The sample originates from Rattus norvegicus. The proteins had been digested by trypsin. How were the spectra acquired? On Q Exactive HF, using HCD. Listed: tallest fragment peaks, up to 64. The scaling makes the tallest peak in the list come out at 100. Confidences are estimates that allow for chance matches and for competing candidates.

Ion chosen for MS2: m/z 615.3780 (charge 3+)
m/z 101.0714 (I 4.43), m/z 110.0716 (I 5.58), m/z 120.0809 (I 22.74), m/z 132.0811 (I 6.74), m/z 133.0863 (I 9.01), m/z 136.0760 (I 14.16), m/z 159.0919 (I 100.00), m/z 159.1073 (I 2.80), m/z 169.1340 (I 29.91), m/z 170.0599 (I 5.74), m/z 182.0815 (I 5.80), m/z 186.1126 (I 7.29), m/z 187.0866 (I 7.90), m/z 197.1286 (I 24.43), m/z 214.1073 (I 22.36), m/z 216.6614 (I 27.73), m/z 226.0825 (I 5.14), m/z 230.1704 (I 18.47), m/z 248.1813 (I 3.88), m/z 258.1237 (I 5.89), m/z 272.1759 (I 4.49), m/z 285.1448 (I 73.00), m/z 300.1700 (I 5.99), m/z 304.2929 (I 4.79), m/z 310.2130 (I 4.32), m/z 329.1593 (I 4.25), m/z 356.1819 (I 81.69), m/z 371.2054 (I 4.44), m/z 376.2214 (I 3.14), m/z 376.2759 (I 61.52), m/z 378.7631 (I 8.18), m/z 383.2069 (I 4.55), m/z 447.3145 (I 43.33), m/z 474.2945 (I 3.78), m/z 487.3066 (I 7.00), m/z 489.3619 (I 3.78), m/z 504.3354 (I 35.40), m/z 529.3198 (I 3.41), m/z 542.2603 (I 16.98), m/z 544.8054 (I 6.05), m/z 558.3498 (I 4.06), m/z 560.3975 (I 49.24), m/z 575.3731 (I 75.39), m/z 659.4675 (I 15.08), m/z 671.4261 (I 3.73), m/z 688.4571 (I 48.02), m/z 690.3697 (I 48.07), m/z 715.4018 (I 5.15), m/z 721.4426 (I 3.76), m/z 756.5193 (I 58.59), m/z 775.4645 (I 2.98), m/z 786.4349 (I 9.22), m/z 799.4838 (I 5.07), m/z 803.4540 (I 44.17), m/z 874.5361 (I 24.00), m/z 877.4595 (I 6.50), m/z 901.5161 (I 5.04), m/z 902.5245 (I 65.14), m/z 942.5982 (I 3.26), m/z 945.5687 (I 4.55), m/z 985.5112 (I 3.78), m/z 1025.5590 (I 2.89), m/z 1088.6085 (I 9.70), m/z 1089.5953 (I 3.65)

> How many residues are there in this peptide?
12 residues.

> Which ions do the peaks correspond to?
y1 = 376.2759, y2 = 447.3145, y3 = 560.3975, y4 = 659.4675, y5 = 756.5193, y5++ = 378.7631, y6 = 942.5982, b2 = 474.2945, b4 = 690.3697, b5 = 803.4540, b6 = 902.5245, b7 = 1088.6085, a5 = 775.4645, internal PV-CO = 169.1340, internal PV = 197.1286, internal PVI = 310.2130, internal VWP = 383.2069, imm. W = 159.0919, cleaved tag = 230.1704

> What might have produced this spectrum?
(tmt)-MLTDIVWPVIAK(tmt) (firm, 99%)

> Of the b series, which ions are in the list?
b2, b4, b5, b6 and b7.